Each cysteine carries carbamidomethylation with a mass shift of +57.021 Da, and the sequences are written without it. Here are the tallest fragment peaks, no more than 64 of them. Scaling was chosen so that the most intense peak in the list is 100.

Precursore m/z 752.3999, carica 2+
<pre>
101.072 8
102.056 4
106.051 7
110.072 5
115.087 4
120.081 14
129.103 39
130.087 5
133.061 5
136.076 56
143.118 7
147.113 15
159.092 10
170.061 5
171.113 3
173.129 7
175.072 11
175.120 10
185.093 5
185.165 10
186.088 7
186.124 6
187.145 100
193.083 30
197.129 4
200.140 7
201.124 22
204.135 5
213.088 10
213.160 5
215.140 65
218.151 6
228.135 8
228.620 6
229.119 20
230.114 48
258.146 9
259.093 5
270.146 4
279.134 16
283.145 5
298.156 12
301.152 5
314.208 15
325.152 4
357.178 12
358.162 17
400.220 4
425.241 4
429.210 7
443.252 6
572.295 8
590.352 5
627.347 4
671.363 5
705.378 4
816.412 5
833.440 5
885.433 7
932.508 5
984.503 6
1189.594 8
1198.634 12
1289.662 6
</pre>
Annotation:
101.07,immonium Q
102.06,immonium E
106.05,y1
175.07,y2-H2O
187.15,a2
193.08,y2
197.13,b2-H2O
215.14,b2
301.15,internal DGK
314.21,b3
357.18,internal EVQ
358.16,internal VEE
400.22,internal DGKV
425.24,b4-H2O
429.21,internal QDGK
443.25,b4
572.30,b5
590.35,y6
671.36,b6
705.38,y7
816.41,y8-NH3
833.44,y8
932.51,y9
1198.63,b11
1289.66,y12
Proposed peptide: TIVEEVQDGKVISS (99%)
Modified residues: none | Formula: C64H110N16O25 | Precursor mass error: +1.6 ppm | Matched intensity: 45% | Bond coverage: 10 of 13 | Measured neutral mass: 1502.785 Da | Cleavage: one end was not made by the enzyme | Stretches of unproven order: T1-I2, G9-V11

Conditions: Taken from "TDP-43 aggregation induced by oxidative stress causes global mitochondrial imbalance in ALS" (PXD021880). The sample originates from Mus musculus. The protease here was trypsin. Which instrument? Q Exactive HF. Fragment m/z values are singly charged equivalents where a charge could be assigned, and as recorded otherwise.